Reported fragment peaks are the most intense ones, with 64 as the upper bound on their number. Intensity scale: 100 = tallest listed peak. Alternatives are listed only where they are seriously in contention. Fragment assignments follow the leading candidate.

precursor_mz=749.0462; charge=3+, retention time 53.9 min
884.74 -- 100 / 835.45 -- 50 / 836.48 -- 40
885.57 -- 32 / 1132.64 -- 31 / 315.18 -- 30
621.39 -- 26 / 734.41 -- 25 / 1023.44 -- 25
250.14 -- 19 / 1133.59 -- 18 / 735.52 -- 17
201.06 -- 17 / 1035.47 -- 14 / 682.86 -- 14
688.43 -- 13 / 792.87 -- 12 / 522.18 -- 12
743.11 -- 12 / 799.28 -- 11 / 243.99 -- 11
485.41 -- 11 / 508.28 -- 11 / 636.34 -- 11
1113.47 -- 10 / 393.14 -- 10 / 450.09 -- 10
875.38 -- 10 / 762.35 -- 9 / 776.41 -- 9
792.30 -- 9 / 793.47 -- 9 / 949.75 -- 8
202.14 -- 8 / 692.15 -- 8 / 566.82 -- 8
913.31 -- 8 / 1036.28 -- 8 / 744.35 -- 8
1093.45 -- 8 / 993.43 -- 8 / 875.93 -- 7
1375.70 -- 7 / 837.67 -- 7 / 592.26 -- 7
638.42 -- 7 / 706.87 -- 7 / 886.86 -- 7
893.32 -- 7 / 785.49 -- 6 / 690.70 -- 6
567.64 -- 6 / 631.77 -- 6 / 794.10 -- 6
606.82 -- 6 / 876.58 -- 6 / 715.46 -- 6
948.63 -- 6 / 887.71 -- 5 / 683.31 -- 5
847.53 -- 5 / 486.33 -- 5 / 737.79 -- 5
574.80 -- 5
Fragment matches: {"y3": 393.14, "y4": 522.18, "y5": 621.39, "y6": 734.41, "y7": 835.45, "y8": 948.63, "y9": 1035.47, "y10": 1132.64, "y10^2": 566.82, "y12": 1375.70, "y12^2": 688.43, "y14^2": 792.87, "y16^2": 884.74, "y18^2": 1023.44, "b2": 201.06, "b3": 315.18, "b7": 799.28, "b10": 1113.47, "a4": 450.09, "p-H2O^3": 743.11, "y9 isotope": 1036.28, "y10 isotope": 1133.59}
Suggested sequence: AENYPSHADKPSITLVEAFR
Chance of being right: 0.99
Modifications: none
Backbone bonds with an ion: 14 of 19
Precursor neutral mass: 2244.117 Da
Termini: one end was not made by the enzyme

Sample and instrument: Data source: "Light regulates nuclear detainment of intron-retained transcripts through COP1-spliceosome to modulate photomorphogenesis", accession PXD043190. Biological source: Arabidopsis thaliana. Recorded for this sample: genotype: DCS6 overexpression (YFP tag); treatment: immunoprecipitation bait DCS6 (YFP tag). Digestion of the proteins employed trypsin. Spectra from Orbitrap Fusion, fragmentation method HCD. Fragment tolerance: 0.5 m/z.